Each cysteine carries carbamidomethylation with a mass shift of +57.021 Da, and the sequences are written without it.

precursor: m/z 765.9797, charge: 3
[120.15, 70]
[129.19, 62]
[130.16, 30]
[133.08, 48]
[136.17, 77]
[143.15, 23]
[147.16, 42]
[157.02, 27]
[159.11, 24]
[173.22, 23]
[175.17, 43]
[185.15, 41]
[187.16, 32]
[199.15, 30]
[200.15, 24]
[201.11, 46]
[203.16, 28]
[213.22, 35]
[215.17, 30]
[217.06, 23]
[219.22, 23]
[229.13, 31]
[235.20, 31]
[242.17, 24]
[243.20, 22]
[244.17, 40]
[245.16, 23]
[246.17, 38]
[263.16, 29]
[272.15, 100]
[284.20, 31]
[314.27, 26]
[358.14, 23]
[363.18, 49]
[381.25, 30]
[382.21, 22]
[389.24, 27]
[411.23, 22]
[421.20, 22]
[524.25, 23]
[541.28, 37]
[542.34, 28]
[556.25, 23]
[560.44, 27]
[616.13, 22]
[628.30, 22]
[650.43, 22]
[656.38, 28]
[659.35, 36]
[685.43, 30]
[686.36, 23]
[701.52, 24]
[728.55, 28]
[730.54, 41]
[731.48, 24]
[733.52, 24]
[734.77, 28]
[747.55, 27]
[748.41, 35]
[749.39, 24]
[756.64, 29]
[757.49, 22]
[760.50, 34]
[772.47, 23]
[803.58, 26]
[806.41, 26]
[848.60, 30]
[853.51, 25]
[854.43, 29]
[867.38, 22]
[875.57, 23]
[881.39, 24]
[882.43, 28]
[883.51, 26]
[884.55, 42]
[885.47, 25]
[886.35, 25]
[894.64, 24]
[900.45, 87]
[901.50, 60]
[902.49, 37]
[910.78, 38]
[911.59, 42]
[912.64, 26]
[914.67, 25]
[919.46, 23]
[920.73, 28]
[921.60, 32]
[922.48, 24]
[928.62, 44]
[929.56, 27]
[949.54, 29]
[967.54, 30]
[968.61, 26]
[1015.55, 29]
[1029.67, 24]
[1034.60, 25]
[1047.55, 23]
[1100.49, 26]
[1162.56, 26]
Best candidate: SDCIDFVCHFDPFDCPHK
Posterior probability: 99%
Modifications: only the fixed ones; Protein match: VWFC domain-containing protein (A0A913X5Q7); Location: 62-79; Species: Exaiptasia diaphana; Residues whose order the peaks leave open: S1-D2, F6-V7
Marked peaks: 120.15: Imm-F, 129.19: y1-H2O, 147.16: y1, 175.17: a2, 203.16: b2, 284.20: y2, 363.18: b3, 381.25: y3, 524.25: y4-NH3, 541.28: y4, 650.43: y10^2, 656.38: y5, 730.54: y11^2, 747.55: b12^2, 803.58: y6, 853.51: y13^2, 882.43: y7-H2O, 900.45: y7, 901.50: y7+i, 910.78: y14^2, 967.54: y15^2, 1015.55: y8, 1047.55: y16^2, 1162.56: y9

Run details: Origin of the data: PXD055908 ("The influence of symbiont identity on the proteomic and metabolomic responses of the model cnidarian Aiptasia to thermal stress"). The analysed material came from Exaiptasia diaphana. Host fraction separated from symbionts by centrifugation, freeze-dried; proteins from metabolite-extraction pellet by filter-aided prep (SDC, reduction, alkylation, trypsin), C18 desalting; nanoLC C18 gradient, Orbitrap Fusion Lumos DDA top-20 HCD, ion-trap MS2. Conditions of this sample: material: host tissue fraction (symbionts removed). The peptides result from digestion with trypsin. MS/MS on Orbitrap Fusion Lumos, fragmentation by HCD. The fragment scans are low resolution (about ±0.5 m/z).